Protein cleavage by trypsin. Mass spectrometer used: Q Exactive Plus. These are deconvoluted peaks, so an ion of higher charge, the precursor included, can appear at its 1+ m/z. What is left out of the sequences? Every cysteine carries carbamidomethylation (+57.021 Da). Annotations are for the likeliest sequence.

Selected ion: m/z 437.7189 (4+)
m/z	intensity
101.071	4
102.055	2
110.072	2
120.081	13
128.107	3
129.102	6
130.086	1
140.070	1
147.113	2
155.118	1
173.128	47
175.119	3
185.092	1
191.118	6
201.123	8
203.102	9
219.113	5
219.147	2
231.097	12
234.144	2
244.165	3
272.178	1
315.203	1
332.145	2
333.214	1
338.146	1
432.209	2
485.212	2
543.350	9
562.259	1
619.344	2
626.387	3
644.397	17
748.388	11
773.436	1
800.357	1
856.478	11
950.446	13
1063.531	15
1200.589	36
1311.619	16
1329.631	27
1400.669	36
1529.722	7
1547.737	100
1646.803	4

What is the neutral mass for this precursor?
Subtract 1.00728 from the m/z and multiply the result by 4: 1746.846 Da.

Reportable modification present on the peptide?
No, none.

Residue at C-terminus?
R (arginine).

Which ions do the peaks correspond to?
175.119 (y1+ +R) | 619.344 (y4+ +CKR) | 748.388 (y5+ +E) | 432.209 (y6++ +D) | 950.446 (y7+ +S) | 1063.531 (y8+ +I) | 1200.589 (y9+ +H) | 1329.631 (y10+ +E) | 1400.669 (y11+ +A) | 1547.737 (y12+ +F) | 1646.803 (y13+ +V) | 201.123 (b2+ +TV) | 1311.619 (y10-H2O+) | 1529.722 (y12-H2O+) | 173.128 (a2+) | 191.118 (internal FA-CO) | 219.113 (internal FA) | 338.146 (internal AEH) | 485.212 (internal FAEH) | 102.055 (E immonium) | 110.072 (H immonium) | 120.081 (F immonium)

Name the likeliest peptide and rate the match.
- TVFAEHISDECKRR (0.99)

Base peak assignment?
For m/z 1547.737, the assignment is y12+: the last 12 residues (FAEHISDECKRR), charge 1+.

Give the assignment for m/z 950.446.
The signal at m/z 950.446 corresponds to y7+, namely the last 7 residues (SDECKRR), charge 1+.

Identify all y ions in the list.
y1, y4, y5, y6, y7, y8, y9, y10, y11, y12 and y13.